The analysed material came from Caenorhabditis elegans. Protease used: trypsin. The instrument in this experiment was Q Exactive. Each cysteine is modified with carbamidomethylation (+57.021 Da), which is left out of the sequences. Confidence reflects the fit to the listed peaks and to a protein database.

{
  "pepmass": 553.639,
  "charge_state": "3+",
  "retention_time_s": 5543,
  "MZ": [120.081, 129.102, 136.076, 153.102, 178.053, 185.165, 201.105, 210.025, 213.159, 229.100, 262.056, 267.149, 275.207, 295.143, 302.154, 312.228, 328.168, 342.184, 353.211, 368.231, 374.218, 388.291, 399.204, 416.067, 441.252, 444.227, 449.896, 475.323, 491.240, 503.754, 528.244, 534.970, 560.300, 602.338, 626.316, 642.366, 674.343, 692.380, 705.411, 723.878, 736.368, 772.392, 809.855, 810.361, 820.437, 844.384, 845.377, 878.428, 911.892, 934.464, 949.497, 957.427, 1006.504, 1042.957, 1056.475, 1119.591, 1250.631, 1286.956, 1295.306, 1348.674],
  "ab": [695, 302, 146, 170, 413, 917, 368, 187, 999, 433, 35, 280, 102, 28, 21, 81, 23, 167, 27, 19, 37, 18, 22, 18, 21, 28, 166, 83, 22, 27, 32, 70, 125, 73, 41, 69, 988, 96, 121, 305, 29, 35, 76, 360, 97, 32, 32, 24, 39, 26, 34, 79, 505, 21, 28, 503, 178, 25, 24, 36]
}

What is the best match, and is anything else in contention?
- IVVPMLGEDTESIKK - 0.99

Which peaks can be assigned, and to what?
y(1)-H2O+ at 129.102, a(2)+ at 185.165, int. PM-CO at 201.105, b(2)+ at 213.159, int. PM at 229.100, y(2)+ at 275.207, int. MLG at 302.154, b(3)+ at 312.228, int. VPM at 328.168, int. PML at 342.184, y(6)++ at 353.211, y(3)+ at 388.291, int. PMLG at 399.204, int. VPML at 441.252, y(12)+++ at 449.896, y(4)+ at 475.323, y(9)++ at 503.754, int. PMLGE at 528.244, y(10)++ at 560.300, y(12)++ at 674.343, y(6)+ at 705.411, y(13)++ at 723.878, y(7)+ at 820.437, y(9)+ at 1006.504, y(10)+ at 1119.591, y(11)+ at 1250.631